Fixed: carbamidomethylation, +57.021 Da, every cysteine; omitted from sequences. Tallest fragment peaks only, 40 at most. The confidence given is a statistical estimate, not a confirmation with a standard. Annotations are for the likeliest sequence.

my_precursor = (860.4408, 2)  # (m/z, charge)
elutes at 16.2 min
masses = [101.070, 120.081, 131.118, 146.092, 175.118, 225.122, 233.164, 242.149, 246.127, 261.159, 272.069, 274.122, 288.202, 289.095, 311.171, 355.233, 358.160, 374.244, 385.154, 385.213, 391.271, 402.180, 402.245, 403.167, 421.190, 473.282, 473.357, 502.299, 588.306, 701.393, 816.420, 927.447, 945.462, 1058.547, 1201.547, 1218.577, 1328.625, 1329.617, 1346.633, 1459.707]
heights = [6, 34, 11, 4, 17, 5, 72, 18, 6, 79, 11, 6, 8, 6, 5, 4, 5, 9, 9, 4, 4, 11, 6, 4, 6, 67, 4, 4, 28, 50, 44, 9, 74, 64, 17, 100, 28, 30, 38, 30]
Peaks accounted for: 101.070 -> imm. Q, 120.081 -> imm. F, 175.118 -> y1, 233.164 -> a2, 242.149 -> internal LQ, 246.127 -> internal CL-CO, 261.159 -> b2, 274.122 -> internal CL, 288.202 -> y2, 289.095 -> internal QC, 355.233 -> internal LLQ, 358.160 -> internal LED, 374.244 -> b3, 385.154 -> internal CLE-H2O, 402.180 -> internal LQC, 402.245 -> y3, 403.167 -> internal CLE, 473.282 -> y4, 502.299 -> b4, 588.306 -> y5, 701.393 -> y6, 816.420 -> y7, 927.447 -> y8-H2O, 945.462 -> y8, 1058.547 -> y9, 1201.547 -> y10-NH3, 1218.577 -> y10, 1328.625 -> y11-H2O, 1329.617 -> y11-NH3, 1346.633 -> y11, 1459.707 -> y12
Rank 1: FLLQCLEDLDANLR [confident, 99%]
Modifications: only the fixed ones | Formula: C75H122N20O24S | Error: +0.5 ppm | Measured neutral mass: 1718.867 Da

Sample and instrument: Cleaved with trypsin. The data come from Orbitrap Fusion Lumos.